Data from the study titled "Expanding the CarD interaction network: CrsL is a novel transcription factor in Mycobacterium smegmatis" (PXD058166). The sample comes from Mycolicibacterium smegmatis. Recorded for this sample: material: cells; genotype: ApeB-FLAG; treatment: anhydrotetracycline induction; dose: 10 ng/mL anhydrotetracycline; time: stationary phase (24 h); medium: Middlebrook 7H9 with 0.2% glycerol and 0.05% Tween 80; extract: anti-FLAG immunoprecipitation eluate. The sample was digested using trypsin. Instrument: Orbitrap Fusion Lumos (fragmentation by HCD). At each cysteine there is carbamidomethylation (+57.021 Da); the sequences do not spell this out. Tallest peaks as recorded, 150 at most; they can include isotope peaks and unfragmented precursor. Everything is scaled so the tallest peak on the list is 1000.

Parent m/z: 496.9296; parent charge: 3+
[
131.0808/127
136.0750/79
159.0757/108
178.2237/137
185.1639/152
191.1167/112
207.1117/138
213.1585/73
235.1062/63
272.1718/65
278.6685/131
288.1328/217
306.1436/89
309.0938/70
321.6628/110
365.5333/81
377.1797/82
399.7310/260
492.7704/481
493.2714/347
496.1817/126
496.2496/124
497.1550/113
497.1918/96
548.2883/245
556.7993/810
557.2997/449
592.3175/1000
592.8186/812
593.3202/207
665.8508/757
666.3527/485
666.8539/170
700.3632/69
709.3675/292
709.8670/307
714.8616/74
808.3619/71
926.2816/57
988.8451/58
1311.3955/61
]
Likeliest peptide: ASFAQWIEGARPR
Confidence: 99%
Modifications: none; Calculated monoisotopic mass: 1487.7633 Da; Matched intensity: 83%; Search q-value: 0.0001; Protein: 1,4-dihydroxy-2-naphthoate octaprenyltransferase (menA, A0QR52); Precursor neutral mass: 1487.767 Da; Stretches of unproven order: I7-E8, G9-R11, P12-R13
Annotation: a2 131.0808, b2 159.0757, internal-SF-CO 207.1117, internal-SF 235.1062, y2 272.1718, y5^2 278.6685, b3-H2O 288.1328, b3 306.1436, b4 377.1797, y7^2 399.7310, y8^2 492.7704, y8^2 isotope 493.2714, y9-NH3^2 548.2883, y9^2 556.7993, y9^2 isotope 557.2997, y10^2 592.3175, y10^2 isotope 592.8186, y10^2 2nd isotope 593.3202, y11^2 665.8508, y11^2 isotope 666.3527, y11^2 2nd isotope 666.8539, y12-H2O^2 700.3632, y12^2 709.3675, y12^2 isotope 709.8670